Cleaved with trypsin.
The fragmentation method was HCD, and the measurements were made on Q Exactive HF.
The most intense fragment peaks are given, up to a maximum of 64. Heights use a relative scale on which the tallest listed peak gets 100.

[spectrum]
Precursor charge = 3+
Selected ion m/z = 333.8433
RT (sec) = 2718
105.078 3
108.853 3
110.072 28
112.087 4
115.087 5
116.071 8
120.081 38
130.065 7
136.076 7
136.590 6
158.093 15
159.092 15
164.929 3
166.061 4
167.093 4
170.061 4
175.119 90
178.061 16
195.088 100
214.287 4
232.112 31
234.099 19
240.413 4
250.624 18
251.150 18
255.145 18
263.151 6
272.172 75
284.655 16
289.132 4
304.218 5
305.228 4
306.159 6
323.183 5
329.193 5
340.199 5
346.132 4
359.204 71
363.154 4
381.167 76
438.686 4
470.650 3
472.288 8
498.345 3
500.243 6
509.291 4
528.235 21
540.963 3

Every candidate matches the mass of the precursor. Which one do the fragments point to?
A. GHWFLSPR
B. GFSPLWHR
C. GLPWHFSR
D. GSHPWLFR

Candidate A: GHWFLSPR. Matched fragment ions of the b and y series: 8 for A, 1 for B, 1 for C and 1 for D.

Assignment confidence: 99%
Fragment matches:
imm. H	110.072
imm. R-NH3	112.087
imm. F	120.081
y2++	136.590
y1-NH3	158.093
imm. W	159.092
a2	167.093
y1	175.119
b2	195.088
y2-NH3	255.145
y2	272.172
y3	359.204
b3-H2O	363.154
b3	381.167
y4	472.288
a4	500.243
b4	528.235